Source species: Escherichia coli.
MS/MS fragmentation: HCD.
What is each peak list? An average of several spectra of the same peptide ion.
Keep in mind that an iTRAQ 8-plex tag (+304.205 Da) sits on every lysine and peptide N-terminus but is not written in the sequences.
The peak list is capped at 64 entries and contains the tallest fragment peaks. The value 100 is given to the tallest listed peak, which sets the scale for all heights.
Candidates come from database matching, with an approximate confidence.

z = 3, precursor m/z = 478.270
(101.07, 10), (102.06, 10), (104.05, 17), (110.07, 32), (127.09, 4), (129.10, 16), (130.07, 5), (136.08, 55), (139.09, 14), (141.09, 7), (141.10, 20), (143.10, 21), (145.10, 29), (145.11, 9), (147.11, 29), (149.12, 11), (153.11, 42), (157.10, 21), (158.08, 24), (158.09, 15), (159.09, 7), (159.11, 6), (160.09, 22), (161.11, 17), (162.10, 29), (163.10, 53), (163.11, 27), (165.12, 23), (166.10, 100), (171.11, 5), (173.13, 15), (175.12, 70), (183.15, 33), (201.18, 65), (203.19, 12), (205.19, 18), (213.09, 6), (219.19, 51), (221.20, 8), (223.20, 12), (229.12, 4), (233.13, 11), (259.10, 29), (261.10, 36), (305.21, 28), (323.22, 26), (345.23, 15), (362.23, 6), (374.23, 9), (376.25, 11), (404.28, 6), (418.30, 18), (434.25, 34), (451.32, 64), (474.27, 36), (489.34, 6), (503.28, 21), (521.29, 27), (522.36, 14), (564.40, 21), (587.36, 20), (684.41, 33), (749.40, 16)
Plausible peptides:
1. ESIDPIEAVR (0.99)
Mods: only the fixed ones
Formula: C55[13C]7H105N16[15N]O21
Intensity explained: 22%
Organism: Escherichia coli
Residues whose order the peaks leave open: I3-D4, A8-V9
Explained peaks:
(101.07, 10) = ?, (102.06, 10) = immonium E, (104.05, 17) = ?, (110.07, 32) = ?, (127.09, 4) = ?, (129.10, 16) = ?, (130.07, 5) = ?, (136.08, 55) = ?, (139.09, 14) = ?, (141.09, 7) = ?, (141.10, 20) = ?, (143.10, 21) = ?, (145.10, 29) = ?, (145.11, 9) = ?, (147.11, 29) = ?, (149.12, 11) = ?, (153.11, 42) = ?, (157.10, 21) = ?, (158.08, 24) = ?, (158.09, 15) = y1-NH3, (159.09, 7) = ?, (159.11, 6) = ?, (160.09, 22) = ?, (161.11, 17) = ?, (162.10, 29) = ?, (163.10, 53) = ?, (163.11, 27) = ?, (165.12, 23) = ?, (166.10, 100) = ?, (171.11, 5) = ?, (173.13, 15) = ?, (175.12, 70) = y1, (183.15, 33) = ?, (201.18, 65) = ?, (203.19, 12) = ?, (205.19, 18) = ?, (213.09, 6) = ?, (219.19, 51) = ?, (221.20, 8) = ?, (223.20, 12) = ?, (229.12, 4) = ?, (233.13, 11) = ?, (259.10, 29) = ?, (261.10, 36) = ?, (305.21, 28) = tag ion, (323.22, 26) = ?, (345.23, 15) = y3, (362.23, 6) = ?, (374.23, 9) = ?, (376.25, 11) = ?, (404.28, 6) = ?, (418.30, 18) = ?, (434.25, 34) = b1, (451.32, 64) = ?, (474.27, 36) = y4, (489.34, 6) = ?, (503.28, 21) = b2-H2O, (521.29, 27) = b2, (522.36, 14) = ?, (564.40, 21) = ?, (587.36, 20) = y5, (684.41, 33) = y6, (749.40, 16) = b4